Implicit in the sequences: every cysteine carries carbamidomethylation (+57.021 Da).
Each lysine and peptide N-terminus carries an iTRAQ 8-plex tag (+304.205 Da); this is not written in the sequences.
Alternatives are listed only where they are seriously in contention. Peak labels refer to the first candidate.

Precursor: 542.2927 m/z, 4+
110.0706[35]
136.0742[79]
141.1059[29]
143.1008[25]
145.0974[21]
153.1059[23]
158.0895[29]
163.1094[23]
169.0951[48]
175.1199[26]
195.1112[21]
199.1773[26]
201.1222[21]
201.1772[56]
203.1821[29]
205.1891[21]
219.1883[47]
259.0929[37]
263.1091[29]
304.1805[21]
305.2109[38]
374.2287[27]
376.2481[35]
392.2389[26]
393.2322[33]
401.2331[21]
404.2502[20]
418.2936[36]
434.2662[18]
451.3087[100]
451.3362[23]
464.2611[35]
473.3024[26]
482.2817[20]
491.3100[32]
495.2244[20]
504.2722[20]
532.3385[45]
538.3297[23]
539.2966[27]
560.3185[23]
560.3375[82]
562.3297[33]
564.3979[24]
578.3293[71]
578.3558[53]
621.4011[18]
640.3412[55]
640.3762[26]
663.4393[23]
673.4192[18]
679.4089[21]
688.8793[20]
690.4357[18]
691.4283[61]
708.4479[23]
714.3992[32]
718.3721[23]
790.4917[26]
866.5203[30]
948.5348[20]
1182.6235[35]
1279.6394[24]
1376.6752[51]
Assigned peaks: imm(H) = 110.0706 | imm(Y) = 136.0742 | y1-NH3 = 158.0895 | y1 = 175.1199 | tag ion = 305.2109 | b1 = 392.2389 | y3 = 393.2322 | y4 = 464.2611 | b2-H2O = 473.3024 | b2 = 491.3100 | int PAYY = 495.2244 | y5-NH3 = 560.3185 | b3-H2O = 560.3375 | b3 = 578.3558 | y11 2+ = 640.3412 | b4-H2O = 673.4192 | b4 = 691.4283 | y6 = 714.3992 | b5 = 790.4917 | y10 = 1182.6235 | y11 = 1279.6394
Call: SVSIVPPAYYAHLAAFR
Estimated confidence: 0.99
Modified residues: only the fixed ones
Calculated mass: 2165.1940 Da
Explained intensity: 38%
Bonds covered: 11 of 16
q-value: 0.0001
Precursor neutral mass: 2165.142 Da

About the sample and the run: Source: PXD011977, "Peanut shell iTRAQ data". Taxon: Arachis hypogaea. Recorded for this sample: run type: fraction series; material: shell; extract: high-pH reversed-phase peptide fraction; itraq channels: mixed treatment conditions. Proteins were digested with trypsin. Instrument for these spectra: TripleTOF 5600.